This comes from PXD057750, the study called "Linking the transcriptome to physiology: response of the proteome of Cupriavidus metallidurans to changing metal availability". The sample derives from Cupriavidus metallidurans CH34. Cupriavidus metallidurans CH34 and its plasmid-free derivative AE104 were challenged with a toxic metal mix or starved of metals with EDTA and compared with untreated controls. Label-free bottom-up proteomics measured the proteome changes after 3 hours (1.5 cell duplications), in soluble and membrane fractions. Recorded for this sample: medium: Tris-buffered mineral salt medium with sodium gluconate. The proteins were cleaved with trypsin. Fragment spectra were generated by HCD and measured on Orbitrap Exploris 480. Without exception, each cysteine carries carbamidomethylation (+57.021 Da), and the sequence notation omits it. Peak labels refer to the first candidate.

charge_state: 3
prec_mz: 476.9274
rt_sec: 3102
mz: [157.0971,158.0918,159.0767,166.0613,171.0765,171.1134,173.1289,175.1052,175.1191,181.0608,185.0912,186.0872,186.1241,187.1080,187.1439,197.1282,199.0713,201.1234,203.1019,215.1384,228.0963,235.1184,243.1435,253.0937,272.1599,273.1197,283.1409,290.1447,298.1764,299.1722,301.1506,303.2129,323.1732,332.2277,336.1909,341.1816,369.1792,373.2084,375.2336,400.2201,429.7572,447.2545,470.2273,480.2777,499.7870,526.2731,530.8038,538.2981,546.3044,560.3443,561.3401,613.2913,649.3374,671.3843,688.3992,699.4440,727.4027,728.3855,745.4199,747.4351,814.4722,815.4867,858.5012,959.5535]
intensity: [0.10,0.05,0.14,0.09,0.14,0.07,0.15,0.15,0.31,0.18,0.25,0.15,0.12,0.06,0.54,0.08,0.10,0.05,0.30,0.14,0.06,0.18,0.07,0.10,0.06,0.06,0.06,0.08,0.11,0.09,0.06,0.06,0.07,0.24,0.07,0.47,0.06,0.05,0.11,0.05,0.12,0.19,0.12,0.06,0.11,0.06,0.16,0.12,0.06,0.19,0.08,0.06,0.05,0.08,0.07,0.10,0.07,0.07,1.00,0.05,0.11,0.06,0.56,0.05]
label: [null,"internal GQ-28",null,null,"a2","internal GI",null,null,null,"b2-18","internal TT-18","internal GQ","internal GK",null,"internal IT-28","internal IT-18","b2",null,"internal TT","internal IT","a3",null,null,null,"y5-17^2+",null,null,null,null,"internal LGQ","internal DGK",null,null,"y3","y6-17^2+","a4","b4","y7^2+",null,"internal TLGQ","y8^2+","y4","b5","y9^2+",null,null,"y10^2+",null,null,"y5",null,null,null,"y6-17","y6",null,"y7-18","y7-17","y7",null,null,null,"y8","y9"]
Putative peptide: [Glu->pyro-Glu]-ESGITTLGQLDGKK
Certainty: more likely than not